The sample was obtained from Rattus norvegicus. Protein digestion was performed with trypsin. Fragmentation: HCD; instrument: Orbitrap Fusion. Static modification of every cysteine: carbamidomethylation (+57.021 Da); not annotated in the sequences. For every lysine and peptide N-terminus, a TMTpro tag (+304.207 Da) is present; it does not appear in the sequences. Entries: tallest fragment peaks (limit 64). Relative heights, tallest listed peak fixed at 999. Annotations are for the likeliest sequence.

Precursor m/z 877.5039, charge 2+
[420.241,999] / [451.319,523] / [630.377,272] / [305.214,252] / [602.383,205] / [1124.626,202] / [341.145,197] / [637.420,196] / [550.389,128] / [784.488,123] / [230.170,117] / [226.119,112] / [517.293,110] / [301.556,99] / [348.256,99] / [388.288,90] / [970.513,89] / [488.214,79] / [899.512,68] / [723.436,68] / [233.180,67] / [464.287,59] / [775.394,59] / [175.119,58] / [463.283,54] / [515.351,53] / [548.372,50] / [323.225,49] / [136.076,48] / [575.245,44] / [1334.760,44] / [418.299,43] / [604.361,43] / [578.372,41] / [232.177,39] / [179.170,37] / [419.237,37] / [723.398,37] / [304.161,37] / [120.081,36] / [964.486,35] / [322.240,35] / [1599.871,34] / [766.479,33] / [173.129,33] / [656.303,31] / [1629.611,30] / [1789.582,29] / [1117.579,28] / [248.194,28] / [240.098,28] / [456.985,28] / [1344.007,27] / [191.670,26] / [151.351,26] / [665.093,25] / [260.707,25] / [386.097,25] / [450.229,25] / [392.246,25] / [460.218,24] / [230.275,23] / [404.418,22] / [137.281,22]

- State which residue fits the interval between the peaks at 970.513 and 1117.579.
  Taking the difference yields 147.066, in agreement with phenylalanine (F), residue mass 147.068.

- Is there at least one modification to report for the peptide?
  The answer is no.

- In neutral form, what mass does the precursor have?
  1752.993 Da. Working: subtract the proton mass 1.00728 from the m/z, then multiply by 2.

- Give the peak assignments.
  451.319 is y1 +K, 550.389 is y2 +V, 637.420 is y3 +S, 784.488 is y4 +F, 899.512 is y5 +D, 1124.626 is y7 +PQ, 1334.760 is y9 +PL, 420.241 is b1 +D, 517.293 is b2 +P, 630.377 is b3 +L, 970.513 is b6 +PQD, 1117.579 is b7 +F, 766.479 is y4-H2O, 392.246 is a1, 602.383 is a3, 226.119 is PQ internal, 341.145 is PQD internal, 488.214 is PQDF internal, 575.245 is PQDFS internal, 120.081 is Imm-F, 305.214 is whole tag

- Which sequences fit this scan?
  DPLPQDFSVK, very high

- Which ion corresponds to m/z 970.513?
  m/z 970.513 represents b6, namely the first 6 residues (DPLPQD), charge 1+.